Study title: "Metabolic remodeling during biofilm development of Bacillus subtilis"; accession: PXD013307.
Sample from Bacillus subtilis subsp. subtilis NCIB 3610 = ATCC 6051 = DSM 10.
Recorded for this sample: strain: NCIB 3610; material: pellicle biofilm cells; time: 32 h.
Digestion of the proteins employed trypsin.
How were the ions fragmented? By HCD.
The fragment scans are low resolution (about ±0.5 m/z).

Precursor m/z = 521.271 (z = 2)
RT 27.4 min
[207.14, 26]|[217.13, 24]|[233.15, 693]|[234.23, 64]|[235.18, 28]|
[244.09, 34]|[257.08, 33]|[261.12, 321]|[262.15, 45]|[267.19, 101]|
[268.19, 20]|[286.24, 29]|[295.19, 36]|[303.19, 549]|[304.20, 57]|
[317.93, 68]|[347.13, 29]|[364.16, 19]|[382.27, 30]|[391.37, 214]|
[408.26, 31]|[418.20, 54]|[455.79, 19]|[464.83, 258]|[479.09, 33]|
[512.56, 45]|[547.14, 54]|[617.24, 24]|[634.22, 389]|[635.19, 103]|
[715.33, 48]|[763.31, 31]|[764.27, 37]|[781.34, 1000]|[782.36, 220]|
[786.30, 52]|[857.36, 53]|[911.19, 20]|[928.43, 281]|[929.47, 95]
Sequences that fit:
- IFFSEDKR	99%
Elemental formula: C48H72N12O14
Monoisotopic mass: 1040.5291 Da
Matched intensity: 83%
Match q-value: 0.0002
Organism: Bacillus subtilis
Observed mass: 1040.527 Da
Assigned peaks:
y6 781.34
a2 233.15
y2 303.19
y5 634.22
b2 261.12
y7 928.43
y7^2+ 464.83
y6 isotope 782.36
y6^2+ 391.37
y5 isotope 635.19
y7 isotope 929.47
y3 418.20
y6-NH3 764.27
b2-NH3 244.09
b3 408.26
y6-H2O 763.31
y2-NH3 286.24
y5-NH3 617.24